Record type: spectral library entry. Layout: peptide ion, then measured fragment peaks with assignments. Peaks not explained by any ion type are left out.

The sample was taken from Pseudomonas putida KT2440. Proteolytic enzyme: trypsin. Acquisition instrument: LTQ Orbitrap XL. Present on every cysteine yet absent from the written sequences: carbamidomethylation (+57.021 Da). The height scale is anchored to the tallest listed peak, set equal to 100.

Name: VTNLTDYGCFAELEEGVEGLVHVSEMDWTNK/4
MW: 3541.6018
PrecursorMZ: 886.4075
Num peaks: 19
243.132 19 int(EL)
261.154 9 y2
315.164 9 b3
548.280 38 y4
758.365 30 y13^2+
822.891 32 y14^2+
900.929 100 y16^2+
965.452 78 y17^2+
1010.429 58 y8
1020.963 17 y18-18^2+
1024.430 9 b9
1029.970 68 y18^2+
1086.523 36 y19^2+
1109.482 23 y9
1151.027 9 y20^2+
1151.524 20 y20^2+ iso1
1246.543 61 y10
1345.620 10 y11
1371.589 19 b12
Estimated probability: 0.99